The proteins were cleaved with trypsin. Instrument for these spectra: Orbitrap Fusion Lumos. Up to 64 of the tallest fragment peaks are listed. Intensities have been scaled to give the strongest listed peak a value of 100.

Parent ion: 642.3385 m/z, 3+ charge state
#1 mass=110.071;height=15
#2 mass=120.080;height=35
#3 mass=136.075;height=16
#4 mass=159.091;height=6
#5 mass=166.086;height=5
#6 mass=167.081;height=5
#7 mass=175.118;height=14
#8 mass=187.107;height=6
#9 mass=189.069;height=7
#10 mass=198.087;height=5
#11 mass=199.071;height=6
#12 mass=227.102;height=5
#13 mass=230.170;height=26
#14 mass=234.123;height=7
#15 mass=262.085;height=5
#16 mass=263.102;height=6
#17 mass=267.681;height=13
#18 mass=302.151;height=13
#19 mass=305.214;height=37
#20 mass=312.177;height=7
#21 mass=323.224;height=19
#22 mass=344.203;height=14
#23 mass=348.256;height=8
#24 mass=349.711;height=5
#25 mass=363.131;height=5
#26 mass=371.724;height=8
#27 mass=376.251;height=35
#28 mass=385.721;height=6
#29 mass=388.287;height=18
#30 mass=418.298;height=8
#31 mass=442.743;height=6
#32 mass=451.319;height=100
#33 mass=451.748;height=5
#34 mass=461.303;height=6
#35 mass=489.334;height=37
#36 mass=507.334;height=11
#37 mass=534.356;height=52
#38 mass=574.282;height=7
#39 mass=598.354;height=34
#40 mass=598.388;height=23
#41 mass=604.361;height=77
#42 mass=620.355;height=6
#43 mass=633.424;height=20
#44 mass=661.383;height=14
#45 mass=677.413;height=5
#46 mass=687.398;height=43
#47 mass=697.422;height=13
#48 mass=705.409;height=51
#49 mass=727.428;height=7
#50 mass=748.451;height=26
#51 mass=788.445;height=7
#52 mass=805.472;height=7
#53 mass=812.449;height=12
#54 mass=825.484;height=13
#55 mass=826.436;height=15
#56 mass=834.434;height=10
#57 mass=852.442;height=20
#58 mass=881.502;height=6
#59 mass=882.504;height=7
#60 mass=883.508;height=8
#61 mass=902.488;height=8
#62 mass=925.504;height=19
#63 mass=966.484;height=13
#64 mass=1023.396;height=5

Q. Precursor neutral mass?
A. 1923.994 Da, obtained as 3 × (m/z − 1.00728).

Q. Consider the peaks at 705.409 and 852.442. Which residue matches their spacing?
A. The two peaks differ by 147.033; this matches methionine (M) with oxidation, residue mass 147.035.

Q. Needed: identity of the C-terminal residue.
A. Lysine (K)

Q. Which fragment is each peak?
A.
- y1, 451.319
- y2, 598.354
- y3, 697.422
- y4, 812.449
- b1, 376.251
- b2, 489.334
- b3, 604.361
- b4, 705.409
- b5, 852.442
- b6, 966.484
- y2-CH4SO, 534.356
- y3-CH4SO, 633.424
- y4-CH4SO, 748.451
- b4-H2O, 687.398
- b5-CH4SO, 788.445
- b5-H2O, 834.434
- b6-CH4SO, 902.488
- a1, 348.256
- a4, 677.413
- M(+15.99)N internal, 262.085
- FD internal, 263.102
- TM(+15.99)N internal, 363.131
- imm F, 120.080
- tag ion, 305.214

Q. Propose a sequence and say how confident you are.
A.
- (+304.21)-ALDTM(+15.99)NFDVM(+15.99)K(+304.21) (0.99)

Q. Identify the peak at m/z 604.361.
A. Ion b3 is the peak at m/z 604.361: the first 3 residues (ALD), charge 1+.

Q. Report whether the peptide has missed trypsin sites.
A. No missed sites.